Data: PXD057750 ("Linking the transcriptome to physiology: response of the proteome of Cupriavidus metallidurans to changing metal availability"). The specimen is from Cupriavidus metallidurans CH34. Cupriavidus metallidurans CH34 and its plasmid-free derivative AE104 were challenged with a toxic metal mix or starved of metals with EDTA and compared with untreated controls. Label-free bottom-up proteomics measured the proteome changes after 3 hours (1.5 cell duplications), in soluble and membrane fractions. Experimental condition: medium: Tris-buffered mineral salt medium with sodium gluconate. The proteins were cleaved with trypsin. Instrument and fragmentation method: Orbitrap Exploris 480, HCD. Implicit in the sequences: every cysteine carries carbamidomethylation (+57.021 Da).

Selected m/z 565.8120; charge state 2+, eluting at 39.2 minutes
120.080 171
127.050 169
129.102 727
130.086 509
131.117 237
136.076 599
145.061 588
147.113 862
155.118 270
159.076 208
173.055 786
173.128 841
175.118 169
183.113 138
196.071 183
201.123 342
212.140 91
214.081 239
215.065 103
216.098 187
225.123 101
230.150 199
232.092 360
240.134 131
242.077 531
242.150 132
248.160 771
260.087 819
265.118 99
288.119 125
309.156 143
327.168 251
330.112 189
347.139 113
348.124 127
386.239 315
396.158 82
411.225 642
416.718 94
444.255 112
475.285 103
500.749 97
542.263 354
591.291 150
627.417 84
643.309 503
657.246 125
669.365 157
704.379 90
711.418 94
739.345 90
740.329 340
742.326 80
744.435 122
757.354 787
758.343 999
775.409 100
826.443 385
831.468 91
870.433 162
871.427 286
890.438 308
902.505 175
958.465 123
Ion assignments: 175.118 [y1], 201.123 [a2], 744.435 [y6], 831.468 [y7], 902.505 [y8]
Match: EVASLQQTVR
Assignment confidence: good, 90%
PTMs: none
Chemical formula: C47H83N15O17
Calculated mass: 1129.6091 Da
Precursor error: +0.3 ppm
Share of listed intensity explained: 5%
Backbone bonds with an ion: 4 of 9
Protein match: Surface antigen domain-containing protein (Rmet_4756, Q1LE08)
Observed mass: 1129.609 Da
Another precursor seems to contribute: DGSINTMYTK (2+), giving 147.113 [y1], 173.055 [b2], 248.160 [y2], 260.087 [b3], 411.225 [y3], 542.263 [y4], 643.309 [y5], 757.354 [y6], 870.433 [y7]